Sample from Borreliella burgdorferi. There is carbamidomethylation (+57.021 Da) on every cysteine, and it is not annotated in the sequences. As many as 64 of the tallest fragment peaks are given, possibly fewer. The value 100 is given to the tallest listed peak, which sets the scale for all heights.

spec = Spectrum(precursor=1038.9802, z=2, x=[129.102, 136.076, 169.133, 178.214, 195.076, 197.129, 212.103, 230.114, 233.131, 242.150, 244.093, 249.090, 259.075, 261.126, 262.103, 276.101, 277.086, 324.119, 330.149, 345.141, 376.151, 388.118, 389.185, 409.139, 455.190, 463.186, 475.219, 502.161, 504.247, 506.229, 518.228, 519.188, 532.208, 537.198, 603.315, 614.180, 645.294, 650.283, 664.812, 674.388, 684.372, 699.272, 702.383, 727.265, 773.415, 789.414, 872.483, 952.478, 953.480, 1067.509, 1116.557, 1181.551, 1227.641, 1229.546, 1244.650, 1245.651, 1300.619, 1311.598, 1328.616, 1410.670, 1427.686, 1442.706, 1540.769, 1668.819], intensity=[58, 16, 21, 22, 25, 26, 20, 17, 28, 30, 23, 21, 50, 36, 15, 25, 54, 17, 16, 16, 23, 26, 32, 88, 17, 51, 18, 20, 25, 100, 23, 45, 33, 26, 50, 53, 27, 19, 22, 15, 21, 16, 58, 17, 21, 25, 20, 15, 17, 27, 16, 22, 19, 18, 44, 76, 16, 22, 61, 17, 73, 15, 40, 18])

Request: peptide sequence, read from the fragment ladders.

The precursor appears at m/z 1038.9802 with charge 2+; its neutral mass is 2075.946 Da.

The y ladder begins at 19.018 (water plus a proton) and is read from the C-terminus:
y2 262.103: +243.085 = a gap that could be D + Q, or E + N, or G + W
y3 409.139: +147.036 = M(+15.99)
y4 537.198: +128.059 = Q
y5 650.283: +113.085 = L/I
MH+ minus the last y ion: 1426.67 = unidentified residues

b series, reading in from the N-terminus, initial value a proton (1.007):
b2 197.129: +196.122 = a gap that could be P + V
b4 475.219: +278.090 = a gap that could be D + Y, or F + M, or M + M(+15.99)
b5 603.315: +128.096 = K
b6 702.383: +99.068 = V
b7 789.414: +87.031 = S
b8 952.478: +163.064 = Y
b9 1067.509: +115.031 = D
b10 1181.551: +114.042 = N
b11 1328.616: +147.065 = F
b12 1427.686: +99.070 = V
b13 1540.769: +113.083 = L/I
b14 1668.819: +128.050 = Q
Delta mass, final b ion to full peptide (MH+ minus water): 390.12 = unidentified residues

Result: (196.122 Da)(278.090 Da)KVSYDNFVLQM(ox)(243.085 Da), incomplete where a mass is shown. L = Leu or Ile.

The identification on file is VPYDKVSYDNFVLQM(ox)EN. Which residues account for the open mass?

Gap 196.122 -> VP (196.121)
Gap 278.090 -> YD (278.090)
Gap 243.085 -> EN (243.086)
Calculated mass 2075.951 Da; observed 2075.946 Da.

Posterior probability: 0.99
Peak assignments: {"imm(Y)": 136.076, "a2": 169.133, "b2": 197.129, "y2-H2O": 244.093, "y2": 262.103, "y3-CH4SO": 345.141, "internal PYD": 376.151, "internal LQM(ox)": 389.185, "y3": 409.139, "b4": 475.219, "internal PYDK": 504.247, "internal LQM(ox)E": 518.228, "y4-H2O": 519.188, "y4": 537.198, "b5": 603.315, "y5": 650.283, "b11(2+)": 664.812, "a6": 674.388, "b6-H2O": 684.372, "b6": 702.383, "b7": 789.414, "b8": 952.478, "b8 13C": 953.480, "b9": 1067.509, "b10": 1181.551, "a11": 1300.619, "b11-NH3": 1311.598, "b11": 1328.616, "b12-NH3": 1410.670, "b12": 1427.686, "b13": 1540.769, "b14": 1668.819}